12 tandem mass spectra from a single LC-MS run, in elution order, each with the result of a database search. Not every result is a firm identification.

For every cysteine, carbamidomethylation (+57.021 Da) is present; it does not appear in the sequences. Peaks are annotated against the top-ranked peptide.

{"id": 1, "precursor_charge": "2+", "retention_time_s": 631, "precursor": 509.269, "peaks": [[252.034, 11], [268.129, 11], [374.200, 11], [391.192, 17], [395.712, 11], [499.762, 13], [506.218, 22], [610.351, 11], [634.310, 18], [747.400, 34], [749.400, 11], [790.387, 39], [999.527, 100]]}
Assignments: 391.192 (y3) | 506.218 (y4) | 634.310 (y5) | 395.712 (y7++) | 268.129 (b3-NH3)
Best hit: QVGVKDTDR
Certainty: 95%

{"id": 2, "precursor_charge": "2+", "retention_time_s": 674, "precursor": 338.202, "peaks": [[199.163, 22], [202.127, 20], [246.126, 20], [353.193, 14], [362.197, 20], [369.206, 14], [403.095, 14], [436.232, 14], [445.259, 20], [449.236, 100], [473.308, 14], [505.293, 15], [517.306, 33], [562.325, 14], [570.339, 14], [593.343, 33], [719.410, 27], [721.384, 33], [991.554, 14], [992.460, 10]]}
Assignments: nothing assigned
Best hit: unassigned

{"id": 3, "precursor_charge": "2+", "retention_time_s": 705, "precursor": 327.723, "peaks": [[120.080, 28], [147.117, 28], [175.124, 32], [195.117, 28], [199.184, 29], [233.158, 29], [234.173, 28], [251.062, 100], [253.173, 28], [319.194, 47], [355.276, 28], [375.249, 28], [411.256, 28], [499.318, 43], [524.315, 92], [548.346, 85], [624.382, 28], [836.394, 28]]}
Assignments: nothing assigned
Best hit: none found

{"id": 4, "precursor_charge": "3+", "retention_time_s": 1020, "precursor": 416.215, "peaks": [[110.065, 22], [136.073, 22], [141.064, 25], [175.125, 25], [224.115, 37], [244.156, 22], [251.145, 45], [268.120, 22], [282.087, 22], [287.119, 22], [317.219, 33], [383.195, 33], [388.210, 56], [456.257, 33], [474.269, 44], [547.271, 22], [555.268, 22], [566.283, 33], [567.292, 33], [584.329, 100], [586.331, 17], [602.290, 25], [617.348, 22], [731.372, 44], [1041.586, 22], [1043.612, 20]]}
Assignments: nothing assigned
Best hit: none found

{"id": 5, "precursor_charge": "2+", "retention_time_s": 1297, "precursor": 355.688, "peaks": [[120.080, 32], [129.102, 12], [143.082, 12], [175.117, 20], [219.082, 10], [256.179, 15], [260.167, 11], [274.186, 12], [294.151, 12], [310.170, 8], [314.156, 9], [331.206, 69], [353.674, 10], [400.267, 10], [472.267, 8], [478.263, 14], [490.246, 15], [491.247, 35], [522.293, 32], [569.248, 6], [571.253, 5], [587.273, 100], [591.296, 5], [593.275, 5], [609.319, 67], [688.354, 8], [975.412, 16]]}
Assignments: nothing assigned
Best hit: no confident match

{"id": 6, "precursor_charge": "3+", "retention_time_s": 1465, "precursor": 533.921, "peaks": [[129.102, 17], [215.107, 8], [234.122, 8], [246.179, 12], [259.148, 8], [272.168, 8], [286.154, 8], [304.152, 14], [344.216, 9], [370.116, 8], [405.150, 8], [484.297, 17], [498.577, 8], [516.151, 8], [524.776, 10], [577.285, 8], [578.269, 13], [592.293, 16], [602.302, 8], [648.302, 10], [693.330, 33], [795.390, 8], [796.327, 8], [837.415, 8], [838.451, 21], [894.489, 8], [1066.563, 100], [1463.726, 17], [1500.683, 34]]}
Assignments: 246.179 (y2) | 592.293 (y10++) | 693.330 (y12++) | 1500.683 (y13) | 215.107 (b2) | 129.102 (y1-H2O)
Best hit: VDDSSEDKTEFTVK
Certainty: 75%

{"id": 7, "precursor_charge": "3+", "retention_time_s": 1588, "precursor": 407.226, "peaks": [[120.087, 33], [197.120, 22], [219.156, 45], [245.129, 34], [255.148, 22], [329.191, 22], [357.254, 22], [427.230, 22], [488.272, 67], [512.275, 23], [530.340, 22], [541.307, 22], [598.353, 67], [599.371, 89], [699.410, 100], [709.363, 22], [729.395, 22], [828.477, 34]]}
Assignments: 729.395 (y7) | 828.477 (y8) | 488.272 (y9++) | 245.129 (b2)
Best hit: IMFVGGPNTRK
Certainty: 85%

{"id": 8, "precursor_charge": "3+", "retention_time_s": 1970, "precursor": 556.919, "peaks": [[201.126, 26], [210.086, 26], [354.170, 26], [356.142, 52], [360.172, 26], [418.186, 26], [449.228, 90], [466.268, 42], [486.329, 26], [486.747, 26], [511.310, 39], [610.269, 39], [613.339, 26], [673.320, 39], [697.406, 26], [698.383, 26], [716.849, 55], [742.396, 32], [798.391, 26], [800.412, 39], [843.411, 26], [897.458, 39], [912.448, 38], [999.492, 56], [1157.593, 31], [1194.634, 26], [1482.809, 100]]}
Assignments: nothing assigned
Best hit: no reliable match

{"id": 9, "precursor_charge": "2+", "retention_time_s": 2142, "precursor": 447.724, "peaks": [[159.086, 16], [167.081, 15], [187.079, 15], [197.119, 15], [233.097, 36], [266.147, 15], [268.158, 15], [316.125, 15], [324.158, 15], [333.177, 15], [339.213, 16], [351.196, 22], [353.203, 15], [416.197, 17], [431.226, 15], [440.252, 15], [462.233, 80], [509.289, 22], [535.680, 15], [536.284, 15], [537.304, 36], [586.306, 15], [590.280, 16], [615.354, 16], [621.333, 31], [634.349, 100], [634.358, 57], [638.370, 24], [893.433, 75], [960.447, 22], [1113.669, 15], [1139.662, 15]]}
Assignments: 351.196 (y3) | 537.304 (y5) | 634.358 (y6) | 233.097 (a2)
Best hit: EMPSVFGK
Certainty: 70%

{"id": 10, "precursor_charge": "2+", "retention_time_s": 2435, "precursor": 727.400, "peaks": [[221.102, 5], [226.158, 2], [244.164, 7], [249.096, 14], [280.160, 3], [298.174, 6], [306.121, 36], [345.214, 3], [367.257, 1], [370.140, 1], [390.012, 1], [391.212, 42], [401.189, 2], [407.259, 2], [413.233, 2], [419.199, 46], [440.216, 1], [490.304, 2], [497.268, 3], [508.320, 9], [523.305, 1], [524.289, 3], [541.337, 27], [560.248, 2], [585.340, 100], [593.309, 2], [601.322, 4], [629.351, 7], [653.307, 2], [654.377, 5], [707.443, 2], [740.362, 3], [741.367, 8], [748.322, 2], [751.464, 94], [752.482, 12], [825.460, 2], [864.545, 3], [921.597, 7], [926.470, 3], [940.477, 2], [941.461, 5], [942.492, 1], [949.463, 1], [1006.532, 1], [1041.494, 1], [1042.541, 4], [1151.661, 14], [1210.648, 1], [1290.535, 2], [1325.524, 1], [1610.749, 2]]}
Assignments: nothing assigned
Best hit: none found

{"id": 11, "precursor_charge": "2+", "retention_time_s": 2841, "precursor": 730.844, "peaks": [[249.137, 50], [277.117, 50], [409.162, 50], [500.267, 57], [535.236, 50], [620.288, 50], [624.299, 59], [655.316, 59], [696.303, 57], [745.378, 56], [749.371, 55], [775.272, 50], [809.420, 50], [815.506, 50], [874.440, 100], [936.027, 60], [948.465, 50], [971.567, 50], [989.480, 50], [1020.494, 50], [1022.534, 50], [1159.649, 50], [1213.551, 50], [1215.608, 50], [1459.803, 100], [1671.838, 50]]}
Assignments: nothing assigned
Best hit: unidentified

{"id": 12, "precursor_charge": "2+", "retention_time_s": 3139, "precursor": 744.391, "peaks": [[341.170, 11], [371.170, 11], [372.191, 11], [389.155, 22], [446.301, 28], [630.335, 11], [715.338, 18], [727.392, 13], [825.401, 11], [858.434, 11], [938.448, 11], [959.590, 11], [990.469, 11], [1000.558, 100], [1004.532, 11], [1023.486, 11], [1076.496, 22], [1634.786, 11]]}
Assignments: 446.301 (y4) | 1000.558 (y9) | 630.335 (y11++) | 389.155 (b3)
Best hit: EVCVPENITSLVK
Certainty: 85%

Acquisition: Species of origin: Mus musculus. Experimental condition: material: liver. The digesting enzyme was trypsin. For these measurements the instrument was TripleTOF 5600.